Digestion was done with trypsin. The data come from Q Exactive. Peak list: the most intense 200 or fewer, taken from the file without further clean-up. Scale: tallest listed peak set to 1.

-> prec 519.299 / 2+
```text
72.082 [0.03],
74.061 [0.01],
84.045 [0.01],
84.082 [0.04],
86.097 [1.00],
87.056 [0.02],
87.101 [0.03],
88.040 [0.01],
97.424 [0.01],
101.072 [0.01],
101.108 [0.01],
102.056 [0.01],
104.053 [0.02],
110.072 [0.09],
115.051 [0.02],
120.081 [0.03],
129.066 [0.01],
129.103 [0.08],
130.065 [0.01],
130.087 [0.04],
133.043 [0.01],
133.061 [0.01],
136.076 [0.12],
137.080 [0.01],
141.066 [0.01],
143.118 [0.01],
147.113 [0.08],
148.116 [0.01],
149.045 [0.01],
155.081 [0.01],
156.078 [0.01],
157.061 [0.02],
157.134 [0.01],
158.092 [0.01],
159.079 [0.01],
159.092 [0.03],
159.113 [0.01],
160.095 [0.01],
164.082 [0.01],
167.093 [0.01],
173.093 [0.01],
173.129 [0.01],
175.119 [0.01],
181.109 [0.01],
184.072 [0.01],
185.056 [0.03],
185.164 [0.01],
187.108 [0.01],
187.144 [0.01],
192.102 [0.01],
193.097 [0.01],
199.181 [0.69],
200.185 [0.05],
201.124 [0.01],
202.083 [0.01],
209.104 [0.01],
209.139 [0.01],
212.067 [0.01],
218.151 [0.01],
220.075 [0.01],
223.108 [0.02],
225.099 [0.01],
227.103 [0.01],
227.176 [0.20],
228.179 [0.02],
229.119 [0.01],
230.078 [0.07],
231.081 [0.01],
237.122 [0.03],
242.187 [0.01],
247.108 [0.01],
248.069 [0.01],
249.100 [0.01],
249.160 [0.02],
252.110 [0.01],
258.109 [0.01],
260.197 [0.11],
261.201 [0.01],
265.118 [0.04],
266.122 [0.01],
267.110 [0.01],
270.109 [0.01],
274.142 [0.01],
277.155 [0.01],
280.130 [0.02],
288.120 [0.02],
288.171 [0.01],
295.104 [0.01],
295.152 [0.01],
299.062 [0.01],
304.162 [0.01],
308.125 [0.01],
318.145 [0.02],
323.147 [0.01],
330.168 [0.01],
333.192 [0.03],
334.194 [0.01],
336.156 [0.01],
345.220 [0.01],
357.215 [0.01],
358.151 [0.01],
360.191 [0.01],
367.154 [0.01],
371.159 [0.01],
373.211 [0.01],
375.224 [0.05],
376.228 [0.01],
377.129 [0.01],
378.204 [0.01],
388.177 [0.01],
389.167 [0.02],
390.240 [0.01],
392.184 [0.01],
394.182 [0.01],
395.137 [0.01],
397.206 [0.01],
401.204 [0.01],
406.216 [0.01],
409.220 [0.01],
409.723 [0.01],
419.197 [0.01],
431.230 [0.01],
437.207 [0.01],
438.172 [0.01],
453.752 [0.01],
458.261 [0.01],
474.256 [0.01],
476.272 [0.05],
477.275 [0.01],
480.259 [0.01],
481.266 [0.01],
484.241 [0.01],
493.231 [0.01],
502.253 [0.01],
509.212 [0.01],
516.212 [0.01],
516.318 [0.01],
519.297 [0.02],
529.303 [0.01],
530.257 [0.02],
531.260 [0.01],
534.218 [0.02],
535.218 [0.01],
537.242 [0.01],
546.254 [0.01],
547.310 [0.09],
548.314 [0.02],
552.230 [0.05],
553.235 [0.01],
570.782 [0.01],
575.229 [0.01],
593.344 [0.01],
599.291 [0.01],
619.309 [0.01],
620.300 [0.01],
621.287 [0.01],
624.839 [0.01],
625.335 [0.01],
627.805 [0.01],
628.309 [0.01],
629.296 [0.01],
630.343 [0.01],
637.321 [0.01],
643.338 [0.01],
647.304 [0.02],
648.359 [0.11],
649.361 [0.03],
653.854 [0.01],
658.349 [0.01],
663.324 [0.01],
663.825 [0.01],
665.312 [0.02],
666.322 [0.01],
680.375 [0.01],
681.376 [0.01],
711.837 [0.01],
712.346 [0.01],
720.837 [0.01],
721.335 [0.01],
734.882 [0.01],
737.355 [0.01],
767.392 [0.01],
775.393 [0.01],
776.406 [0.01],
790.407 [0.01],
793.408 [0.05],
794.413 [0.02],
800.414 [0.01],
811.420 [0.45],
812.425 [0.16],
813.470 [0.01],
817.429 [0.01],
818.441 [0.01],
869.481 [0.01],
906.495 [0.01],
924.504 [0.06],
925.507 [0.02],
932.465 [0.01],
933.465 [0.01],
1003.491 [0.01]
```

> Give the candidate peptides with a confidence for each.
IIYTATDLK - 99%

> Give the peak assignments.
74.061 imm(T); 84.082 imm(K-NH3); 86.097 imm(L/I); 87.101 imm(L/I) 13C; 88.040 imm(D); 101.108 imm(K); 129.103 y(1)-H2O; 130.087 y(1)-NH3; 136.076 imm(Y); 137.080 imm(Y) 13C; 147.113 y(1); 148.116 y(1) 13C; 155.081 int TA-H2O; 173.093 int TA; 199.181 a(2); 200.185 a(2) 13C; 201.124 int DL-CO; 227.176 b(2); 228.179 b(2) 13C; 229.119 int DL; 237.122 int YT-CO; 242.187 y(2)-H2O; 247.108 int YT-H2O; 249.160 int IY-CO; 260.197 y(2); 261.201 y(2) 13C; 265.118 int YT; 266.122 int YT 13C; 270.109 int ATD-H2O; 274.142 int TAT; 277.155 int IY; 288.120 int ATD; 318.145 int YTA-H2O; 330.168 int TDL; 336.156 int YTA; 357.215 y(3)-H2O; 360.191 int IYT-H2O; 375.224 y(3); 376.228 y(3) 13C; 378.204 int IYT; 389.167 int TATD; 390.240 b(3); 397.206 y(7)-H2O^2+; 401.204 int ATDL; 406.216 y(7)^2+; 437.207 int YTAT; 453.752 y(8)-H2O^2+; 458.261 y(4)-H2O; 476.272 y(4); 477.275 y(4) 13C; 519.297 p^2+; 529.303 y(5)-H2O; 547.310 y(5); 548.314 y(5) 13C; 630.343 y(6)-H2O; 648.359 y(6); 649.361 y(6) 13C; 793.408 y(7)-H2O; 794.413 y(7)-H2O 13C; 811.420 y(7); 812.425 y(7) 13C; 906.495 y(8)-H2O; 924.504 y(8); 925.507 y(8) 13C